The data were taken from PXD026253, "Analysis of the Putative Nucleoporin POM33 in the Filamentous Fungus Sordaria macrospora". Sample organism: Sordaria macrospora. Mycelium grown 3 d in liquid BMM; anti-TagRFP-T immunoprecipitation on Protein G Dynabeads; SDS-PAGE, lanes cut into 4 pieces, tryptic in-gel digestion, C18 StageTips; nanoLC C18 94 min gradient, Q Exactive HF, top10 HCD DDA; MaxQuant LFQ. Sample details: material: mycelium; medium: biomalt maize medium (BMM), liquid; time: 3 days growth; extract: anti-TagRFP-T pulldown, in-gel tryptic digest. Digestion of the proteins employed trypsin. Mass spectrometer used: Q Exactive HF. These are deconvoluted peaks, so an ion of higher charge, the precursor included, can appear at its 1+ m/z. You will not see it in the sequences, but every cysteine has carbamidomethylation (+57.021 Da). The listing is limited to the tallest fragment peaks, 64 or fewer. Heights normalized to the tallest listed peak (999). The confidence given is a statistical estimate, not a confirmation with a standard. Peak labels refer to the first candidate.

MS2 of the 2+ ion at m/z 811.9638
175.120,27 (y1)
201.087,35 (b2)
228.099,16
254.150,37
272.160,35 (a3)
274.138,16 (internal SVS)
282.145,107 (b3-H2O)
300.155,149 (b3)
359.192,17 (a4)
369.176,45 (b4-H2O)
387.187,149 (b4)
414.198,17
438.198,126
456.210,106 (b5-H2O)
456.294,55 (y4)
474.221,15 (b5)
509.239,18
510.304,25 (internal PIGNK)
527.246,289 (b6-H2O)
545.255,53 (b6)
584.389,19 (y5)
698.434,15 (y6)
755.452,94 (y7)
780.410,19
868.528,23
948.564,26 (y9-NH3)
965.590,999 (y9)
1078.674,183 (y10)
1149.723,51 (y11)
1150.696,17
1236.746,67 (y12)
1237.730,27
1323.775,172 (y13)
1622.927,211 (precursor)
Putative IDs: {"[Acetyl]-ASVSSALPIGNKPALR": "confident, 99%"}
Modifications: acetylation on the N-terminus
Formula: C71H123N21O22
Calculated monoisotopic mass: 1621.9152 Da
Error: -1.3 ppm
Explained intensity: 91%
Backbone bonds with an ion: 11 of 15
From protein: Fatty acid desaturase domain-containing protein (SMACR_03650, A0A8S8ZWD9)
Location: 2-17
Species: Sordaria macrospora
Measured neutral mass: 1621.913 Da
Residues the ladder does not order: A1-S2, P8-I9, P13-L15